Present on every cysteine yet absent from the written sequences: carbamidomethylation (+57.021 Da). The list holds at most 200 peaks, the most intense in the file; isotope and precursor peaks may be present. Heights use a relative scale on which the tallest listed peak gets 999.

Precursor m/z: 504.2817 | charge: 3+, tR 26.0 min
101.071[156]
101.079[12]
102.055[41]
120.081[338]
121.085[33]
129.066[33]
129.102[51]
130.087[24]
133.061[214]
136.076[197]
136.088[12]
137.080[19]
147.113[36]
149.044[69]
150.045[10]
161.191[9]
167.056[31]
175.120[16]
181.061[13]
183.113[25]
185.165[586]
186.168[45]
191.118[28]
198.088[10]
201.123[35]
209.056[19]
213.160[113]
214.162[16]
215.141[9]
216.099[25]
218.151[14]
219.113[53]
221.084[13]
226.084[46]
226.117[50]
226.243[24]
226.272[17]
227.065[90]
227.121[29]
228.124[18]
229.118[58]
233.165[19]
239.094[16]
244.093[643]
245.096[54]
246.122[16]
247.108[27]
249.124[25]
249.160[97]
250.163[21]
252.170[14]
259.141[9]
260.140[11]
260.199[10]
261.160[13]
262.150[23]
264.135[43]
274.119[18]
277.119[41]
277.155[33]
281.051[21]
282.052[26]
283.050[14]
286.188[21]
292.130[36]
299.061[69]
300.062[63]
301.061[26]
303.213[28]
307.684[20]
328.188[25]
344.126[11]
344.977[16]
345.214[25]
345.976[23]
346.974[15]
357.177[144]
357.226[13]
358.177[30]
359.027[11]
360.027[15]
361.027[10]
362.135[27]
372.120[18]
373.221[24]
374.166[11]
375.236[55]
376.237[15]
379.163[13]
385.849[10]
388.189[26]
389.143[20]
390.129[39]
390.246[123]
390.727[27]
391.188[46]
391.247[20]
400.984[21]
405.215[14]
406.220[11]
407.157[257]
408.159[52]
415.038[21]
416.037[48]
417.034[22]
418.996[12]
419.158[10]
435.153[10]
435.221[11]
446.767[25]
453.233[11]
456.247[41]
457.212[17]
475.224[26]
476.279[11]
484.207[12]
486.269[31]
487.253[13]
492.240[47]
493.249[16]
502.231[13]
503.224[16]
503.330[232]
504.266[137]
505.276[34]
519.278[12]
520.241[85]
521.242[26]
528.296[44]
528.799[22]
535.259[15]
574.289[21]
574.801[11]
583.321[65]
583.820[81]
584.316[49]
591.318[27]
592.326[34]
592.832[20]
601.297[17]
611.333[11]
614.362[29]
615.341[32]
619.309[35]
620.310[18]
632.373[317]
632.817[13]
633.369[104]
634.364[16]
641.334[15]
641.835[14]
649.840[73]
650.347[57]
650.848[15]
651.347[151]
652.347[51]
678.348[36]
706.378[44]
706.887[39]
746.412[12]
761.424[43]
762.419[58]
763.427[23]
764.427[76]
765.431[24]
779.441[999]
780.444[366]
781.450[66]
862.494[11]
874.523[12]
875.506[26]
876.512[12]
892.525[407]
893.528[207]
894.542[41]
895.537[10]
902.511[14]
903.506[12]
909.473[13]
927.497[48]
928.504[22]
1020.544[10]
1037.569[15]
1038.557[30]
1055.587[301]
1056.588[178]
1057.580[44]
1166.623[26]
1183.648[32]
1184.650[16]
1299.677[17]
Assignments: 147.113: y1 | 303.213: y2 | 390.246: y3 | 252.170: y4++ | 632.373: y5 | 779.441: y6 | 892.525: y7 | 446.767: y7++ | 1055.587: y8 | 528.296: y8++ | 1183.648: y9 | 592.326: y9++ | 649.840: y10++ | 706.378: y11++ | 213.160: b2 | 328.188: b3 | 456.247: b4 | 619.309: b5 | 129.102: y1-H2O | 130.087: y1-NH3 | 286.188: y2-NH3 | 373.221: y3-NH3 | 614.362: y5-H2O | 615.341: y5-NH3 | 307.684: y5-H2O++ | 761.424: y6-H2O | 762.419: y6-NH3 | 874.523: y7-H2O | 875.506: y7-NH3 | 1037.569: y8-H2O | 1038.557: y8-NH3 | 1166.623: y9-NH3 | 583.321: y9-H2O++ | 583.820: y9-NH3++ | 641.334: y10-NH3++ | 601.297: b5-H2O | 185.165: a2 | 591.318: a5 | 183.113: LS-H2O internal | 201.123: LS internal | 216.099: DQ-CO internal | 229.118: LD internal | 233.165: IF-CO internal | 244.093: DQ internal | 249.124: FE-CO internal | 249.160: YI-CO internal | 261.160: IF internal | 264.135: QY-CO internal | 277.119: FE internal | 277.155: YI internal | 292.130: QY internal | 357.177: LDQ internal | 357.226: LSR internal | 405.215: QYI internal | 407.157: DQY internal | 486.269: ELSR internal | 520.241: LDQY internal | 101.071: imm(Q) | 102.055: imm(E) | 120.081: imm(F) | 136.076: imm(Y) | 121.085: imm(F) 13C | 137.080: imm(Y) 13C | 186.168: a2 13C | 214.162: b2 13C | 245.096: DQ internal 13C | 250.163: YI-CO internal 13C | 358.177: LDQ internal 13C | 391.247: y3 13C | 408.159: DQY internal 13C | 521.242: LDQY internal 13C | 528.799: y8++ 13C | 584.316: y9-NH3++ 13C | 592.832: y9++ 13C | 620.310: b5 13C | 641.835: y10-NH3++ 13C | 650.347: y10++ 13C | 650.848: y10++ 13C2 | 763.427: y6-NH3 13C | 780.444: y6 13C | 781.450: y6 13C2 | 876.512: y7-NH3 13C | 893.528: y7 13C | 1056.588: y8 13C | 1184.650: y9 13C
Leading candidate: VLDQYIFELSRK
Posterior probability: 99%
Formula: C70H111N17O20
Monoisotopic mass: 1509.8191 Da
Precursor mass error: +2.7 ppm
Bonds covered: 11 of 11
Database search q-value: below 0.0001
Source protein: Vitamin D-binding protein (GC, Q3MHN5)
Residues the ladder does not order: none

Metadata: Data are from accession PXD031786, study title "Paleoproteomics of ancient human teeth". The sample was sourced from Homo sapiens. Recorded for this sample: material: ancient tooth. The proteins had been digested by trypsin. The data come from Orbitrap Exploris 480.